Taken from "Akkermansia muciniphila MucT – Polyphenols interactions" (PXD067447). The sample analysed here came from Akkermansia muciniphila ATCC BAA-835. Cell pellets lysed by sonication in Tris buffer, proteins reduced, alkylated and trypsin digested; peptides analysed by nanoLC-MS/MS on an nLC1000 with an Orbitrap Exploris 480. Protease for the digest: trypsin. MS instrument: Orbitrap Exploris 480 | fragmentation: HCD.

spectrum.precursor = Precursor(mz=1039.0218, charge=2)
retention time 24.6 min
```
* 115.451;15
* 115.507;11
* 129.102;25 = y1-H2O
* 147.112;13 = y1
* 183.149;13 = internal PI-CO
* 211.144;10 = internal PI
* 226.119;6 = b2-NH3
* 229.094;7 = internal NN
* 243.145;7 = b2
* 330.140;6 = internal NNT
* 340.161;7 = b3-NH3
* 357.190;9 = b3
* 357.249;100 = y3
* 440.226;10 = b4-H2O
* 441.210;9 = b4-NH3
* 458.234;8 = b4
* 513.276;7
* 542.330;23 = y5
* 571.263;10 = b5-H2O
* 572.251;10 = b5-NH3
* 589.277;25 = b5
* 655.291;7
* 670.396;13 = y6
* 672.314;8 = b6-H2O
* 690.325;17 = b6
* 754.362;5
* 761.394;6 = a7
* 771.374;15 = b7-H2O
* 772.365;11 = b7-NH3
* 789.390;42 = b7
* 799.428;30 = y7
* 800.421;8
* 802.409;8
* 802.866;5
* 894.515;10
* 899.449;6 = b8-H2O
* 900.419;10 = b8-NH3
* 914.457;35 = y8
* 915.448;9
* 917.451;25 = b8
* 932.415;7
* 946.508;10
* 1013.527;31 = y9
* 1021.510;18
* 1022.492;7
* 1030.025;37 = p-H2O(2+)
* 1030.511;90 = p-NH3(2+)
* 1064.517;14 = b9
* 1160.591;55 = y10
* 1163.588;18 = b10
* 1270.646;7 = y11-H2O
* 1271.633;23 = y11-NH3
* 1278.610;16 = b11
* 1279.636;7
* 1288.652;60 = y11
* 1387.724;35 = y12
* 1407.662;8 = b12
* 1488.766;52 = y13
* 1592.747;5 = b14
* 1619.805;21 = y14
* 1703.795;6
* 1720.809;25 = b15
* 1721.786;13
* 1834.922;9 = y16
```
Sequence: KNNTMTVQFVDEQGQPIK
Match confidence: high, 99%
Modified residues: none
Molecular formula: C89H145N25O30S
Monoisotopic mass: 2076.0310 Da
Mass error: -0.9 ppm
Bond coverage: 15 of 17
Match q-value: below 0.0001
Protein: Uncharacterized protein (Amuc_1569, B2ULK3)
Precursor neutral mass: 2076.029 Da